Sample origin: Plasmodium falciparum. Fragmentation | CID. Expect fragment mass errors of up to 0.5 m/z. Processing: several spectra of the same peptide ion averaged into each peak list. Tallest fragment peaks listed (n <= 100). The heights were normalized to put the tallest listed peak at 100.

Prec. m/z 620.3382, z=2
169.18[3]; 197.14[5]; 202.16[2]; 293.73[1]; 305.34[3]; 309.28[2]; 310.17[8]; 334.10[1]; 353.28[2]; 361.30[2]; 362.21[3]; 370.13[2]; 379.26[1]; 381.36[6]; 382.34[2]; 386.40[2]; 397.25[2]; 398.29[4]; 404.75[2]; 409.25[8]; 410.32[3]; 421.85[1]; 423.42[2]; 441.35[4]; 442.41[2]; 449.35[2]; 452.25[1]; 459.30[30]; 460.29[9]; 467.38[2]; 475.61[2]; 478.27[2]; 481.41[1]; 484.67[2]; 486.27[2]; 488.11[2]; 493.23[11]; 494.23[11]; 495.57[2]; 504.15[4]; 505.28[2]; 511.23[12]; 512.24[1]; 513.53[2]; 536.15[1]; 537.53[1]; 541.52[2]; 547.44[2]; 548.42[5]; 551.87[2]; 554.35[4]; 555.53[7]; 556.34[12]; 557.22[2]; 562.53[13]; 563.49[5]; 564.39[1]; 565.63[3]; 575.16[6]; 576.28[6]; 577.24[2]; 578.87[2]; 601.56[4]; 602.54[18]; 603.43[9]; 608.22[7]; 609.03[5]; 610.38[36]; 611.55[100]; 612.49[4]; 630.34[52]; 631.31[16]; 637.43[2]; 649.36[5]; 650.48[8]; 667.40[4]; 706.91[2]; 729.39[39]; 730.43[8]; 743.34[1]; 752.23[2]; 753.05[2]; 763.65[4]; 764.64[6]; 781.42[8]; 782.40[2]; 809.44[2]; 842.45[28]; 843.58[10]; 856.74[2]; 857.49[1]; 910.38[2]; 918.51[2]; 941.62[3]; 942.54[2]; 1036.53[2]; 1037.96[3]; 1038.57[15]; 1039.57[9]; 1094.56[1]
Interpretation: NSPVLVGNPGTGK, probability 99%
Mods: none
Formula: C53H90N16O18
Calculated mass: 1238.6619 Da
Explained intensity: 64%
Residues the ladder does not order: N1-S2, G10-K13
Peak identities: 362.21 y4, 398.29 b4, 459.30 y5, 460.29 y5 isotope, 493.23 b5-H2O, 511.23 b5, 512.24 b5 isotope, 556.34 y6-NH3, 557.22 y6-NH3 isotope, 610.38 b6, 611.55 precursor-H2O++, 630.34 y7, 631.31 y7 isotope, 649.36 b7-H2O, 650.48 b7-NH3, 667.40 b7, 729.39 y8, 730.43 y8 isotope, 781.42 b8, 782.40 b8 isotope, 842.45 y9, 843.58 y9 isotope, 941.62 y10, 942.54 y10 isotope, 1038.57 y11, 1039.57 y11 isotope